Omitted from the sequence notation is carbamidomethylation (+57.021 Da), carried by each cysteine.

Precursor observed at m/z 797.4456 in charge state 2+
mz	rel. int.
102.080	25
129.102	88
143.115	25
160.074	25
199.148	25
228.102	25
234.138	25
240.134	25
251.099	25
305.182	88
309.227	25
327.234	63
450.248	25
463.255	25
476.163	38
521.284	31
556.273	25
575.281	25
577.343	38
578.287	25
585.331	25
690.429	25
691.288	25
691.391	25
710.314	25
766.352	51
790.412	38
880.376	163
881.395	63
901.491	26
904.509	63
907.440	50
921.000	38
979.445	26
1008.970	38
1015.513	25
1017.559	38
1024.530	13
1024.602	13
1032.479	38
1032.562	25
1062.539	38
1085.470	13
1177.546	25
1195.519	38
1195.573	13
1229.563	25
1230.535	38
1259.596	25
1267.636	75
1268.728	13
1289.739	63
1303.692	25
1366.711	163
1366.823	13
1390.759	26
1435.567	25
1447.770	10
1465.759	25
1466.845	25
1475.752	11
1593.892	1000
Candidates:
  KVVSYINLDSAVTGK 0.99
PTMs: none
Precursor mass error: -0.5 ppm
Bond coverage: 8 of 14
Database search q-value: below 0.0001
Measured neutral mass: 1592.877 Da
Fragment matches: 305.182 = y3, 1017.559 = y10, 1267.636 = y12, 1366.711 = y13, 327.234 = b3, 577.343 = b5, 690.429 = b6, 1032.562 = b9, 1390.759 = b13, 1447.770 = b14, 129.102 = y1-H2O, 309.227 = b3-H2O

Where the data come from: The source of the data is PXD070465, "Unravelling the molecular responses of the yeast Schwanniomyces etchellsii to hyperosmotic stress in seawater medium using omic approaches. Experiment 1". Sample conditions: organism: Schwanniomyces etchellsii; strain: CECT 11406; material: yeast cells. Digestion was done with trypsin. Analysis was carried out on TripleTOF 6600+.